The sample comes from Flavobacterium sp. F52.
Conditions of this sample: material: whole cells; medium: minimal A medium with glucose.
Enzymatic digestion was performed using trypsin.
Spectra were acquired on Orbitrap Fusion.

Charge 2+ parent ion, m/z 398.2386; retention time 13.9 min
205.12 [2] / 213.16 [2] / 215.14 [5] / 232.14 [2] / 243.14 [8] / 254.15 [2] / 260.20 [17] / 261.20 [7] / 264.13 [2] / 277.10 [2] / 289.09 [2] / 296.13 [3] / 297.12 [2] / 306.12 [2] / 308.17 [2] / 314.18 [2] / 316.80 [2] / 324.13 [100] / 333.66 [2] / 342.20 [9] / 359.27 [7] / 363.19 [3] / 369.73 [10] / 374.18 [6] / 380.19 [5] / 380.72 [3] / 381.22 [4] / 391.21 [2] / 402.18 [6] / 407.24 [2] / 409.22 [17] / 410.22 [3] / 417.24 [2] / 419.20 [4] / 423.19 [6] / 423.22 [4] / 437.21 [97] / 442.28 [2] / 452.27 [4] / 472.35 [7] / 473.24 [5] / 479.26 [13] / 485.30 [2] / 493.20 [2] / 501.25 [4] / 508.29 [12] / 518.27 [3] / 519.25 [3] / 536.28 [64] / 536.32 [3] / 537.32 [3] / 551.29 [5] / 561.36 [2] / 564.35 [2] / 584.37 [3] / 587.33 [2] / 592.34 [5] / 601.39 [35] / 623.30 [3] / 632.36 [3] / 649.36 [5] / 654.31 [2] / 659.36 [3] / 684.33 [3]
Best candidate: GHEIVLK, 0.99
Formula: C36H62N10O10
Matched intensity: 75%
Backbone bonds with an ion: 6 of 6
Measured neutral mass: 794.463 Da
Stretches of unproven order: none
Ion assignments: {"213.16": "int. IV", "260.20": "y2", "296.13": "a3", "306.12": "b3-H2O", "324.13": "b3", "342.20": "int. EIV", "359.27": "y3", "369.73": "y6++", "380.19": "int. HEI", "409.22": "a4", "419.20": "b4-H2O", "437.21": "b4", "472.35": "y4", "479.26": "int. HEIV", "508.29": "a5", "518.27": "b5-H2O", "536.28": "b5", "584.37": "y5-NH3", "601.39": "y5", "649.36": "b6"}